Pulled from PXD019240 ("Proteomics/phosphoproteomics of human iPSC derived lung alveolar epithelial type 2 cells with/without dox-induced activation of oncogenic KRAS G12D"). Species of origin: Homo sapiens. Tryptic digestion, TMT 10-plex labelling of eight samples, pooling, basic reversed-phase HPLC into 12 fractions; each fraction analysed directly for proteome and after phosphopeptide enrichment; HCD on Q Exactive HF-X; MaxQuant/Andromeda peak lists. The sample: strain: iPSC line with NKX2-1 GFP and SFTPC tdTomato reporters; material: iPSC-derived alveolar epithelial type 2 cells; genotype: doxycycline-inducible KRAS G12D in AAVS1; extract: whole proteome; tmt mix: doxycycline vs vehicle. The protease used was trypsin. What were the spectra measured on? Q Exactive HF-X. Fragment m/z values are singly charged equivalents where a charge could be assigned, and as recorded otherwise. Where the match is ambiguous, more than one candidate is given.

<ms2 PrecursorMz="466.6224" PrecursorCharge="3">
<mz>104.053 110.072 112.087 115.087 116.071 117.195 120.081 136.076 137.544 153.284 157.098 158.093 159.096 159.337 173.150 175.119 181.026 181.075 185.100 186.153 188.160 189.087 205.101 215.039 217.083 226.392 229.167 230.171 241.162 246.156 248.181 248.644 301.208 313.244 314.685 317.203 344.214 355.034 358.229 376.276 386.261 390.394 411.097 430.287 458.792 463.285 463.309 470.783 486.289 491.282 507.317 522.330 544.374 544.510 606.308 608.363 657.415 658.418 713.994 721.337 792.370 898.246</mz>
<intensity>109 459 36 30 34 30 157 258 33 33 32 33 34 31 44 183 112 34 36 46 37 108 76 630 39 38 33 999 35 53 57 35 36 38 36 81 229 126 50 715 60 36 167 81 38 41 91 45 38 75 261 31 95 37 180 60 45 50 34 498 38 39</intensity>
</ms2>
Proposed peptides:
- (+229.16)-SLLNIHDK(+229.16)	95%
Modified residues: a TMT 6/10/11-plex tag on the N-terminus and a TMT 6/10/11-plex tag on K8 | Chemical formula: C57[13C]8H110N14[15N]2O17 | Precursor mass error: +0.7 ppm | Intensity explained: 34% | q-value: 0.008
Peak assignments: 110.072 (immonium H), 230.171 (intact tag), 246.156 (y2++), 314.685 (y3++), 317.203 (b1), 376.276 (y1), 430.287 (b2), 657.415 (b4)